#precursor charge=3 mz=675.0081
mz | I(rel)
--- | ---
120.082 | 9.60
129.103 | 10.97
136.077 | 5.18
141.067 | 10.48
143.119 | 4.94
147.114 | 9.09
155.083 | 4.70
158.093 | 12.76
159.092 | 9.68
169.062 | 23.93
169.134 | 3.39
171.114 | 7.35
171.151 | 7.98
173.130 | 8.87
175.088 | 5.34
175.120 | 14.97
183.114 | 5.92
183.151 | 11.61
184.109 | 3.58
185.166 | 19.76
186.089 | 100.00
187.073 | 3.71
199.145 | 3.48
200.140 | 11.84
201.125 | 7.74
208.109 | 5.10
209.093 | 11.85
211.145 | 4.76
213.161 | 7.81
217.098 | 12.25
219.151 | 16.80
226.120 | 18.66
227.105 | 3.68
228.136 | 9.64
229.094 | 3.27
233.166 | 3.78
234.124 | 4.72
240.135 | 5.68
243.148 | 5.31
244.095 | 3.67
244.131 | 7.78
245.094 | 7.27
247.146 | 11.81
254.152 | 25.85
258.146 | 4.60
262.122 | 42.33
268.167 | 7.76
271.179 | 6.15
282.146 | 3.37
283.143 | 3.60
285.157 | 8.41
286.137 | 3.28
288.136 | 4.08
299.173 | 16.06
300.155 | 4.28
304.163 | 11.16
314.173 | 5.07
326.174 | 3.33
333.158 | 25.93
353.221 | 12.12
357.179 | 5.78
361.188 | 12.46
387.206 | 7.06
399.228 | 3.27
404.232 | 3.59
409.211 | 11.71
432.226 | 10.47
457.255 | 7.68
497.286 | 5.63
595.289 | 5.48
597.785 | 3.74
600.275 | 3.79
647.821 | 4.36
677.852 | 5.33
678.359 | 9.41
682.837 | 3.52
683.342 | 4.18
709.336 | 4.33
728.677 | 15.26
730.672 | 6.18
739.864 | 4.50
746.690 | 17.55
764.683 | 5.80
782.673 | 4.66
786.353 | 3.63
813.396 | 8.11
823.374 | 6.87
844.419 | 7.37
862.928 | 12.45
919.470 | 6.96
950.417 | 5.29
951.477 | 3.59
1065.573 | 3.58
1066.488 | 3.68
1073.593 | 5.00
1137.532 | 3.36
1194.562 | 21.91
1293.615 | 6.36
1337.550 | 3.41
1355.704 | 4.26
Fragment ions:
147.114 y_1
409.211 y_3
595.289 y_4
709.336 y_5
823.374 y_6
951.477 y_7
1066.488 y_8
1137.532 y_9
1194.562 y_10
597.785 y_10^2
1293.615 y_11
682.837 y_12^2
739.864 y_13^2
813.396 y_14^2
862.928 y_15^2
919.470 y_16^2
186.089 b_2
299.173 b_3
129.103 y_1-H2O
244.131 y_2-H2O
169.062 b_2-NH3
282.146 b_3-NH3
158.093 a_2
271.179 a_3
228.136 int(AVG)
244.095 int(GAD)
285.157 int(NAV)
333.158 int(FNA)
361.188 int(VFN)
432.226 int(VFNA)
120.082 F immonium
159.092 W immonium
683.342 y_12^2 M+1
Peptide candidates:
- ANIVFNAVGADKNNWFDK [99%]
Chemical formula: C92H135N25O27 | Precursor error: +3.2 ppm | Share of listed intensity explained: 42% | Backbone bonds with an ion: 15 of 17 | Species: Mytilus galloprovincialis | Precursor neutral mass: 2022.002 Da | Order taken from the database: A1-N2, F16-D17

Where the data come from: Origin (species): Mytilus galloprovincialis. Conditions of this sample: material: digestive gland. The peptides come from proteins digested with trypsin. MS used: LTQ Orbitrap Velos.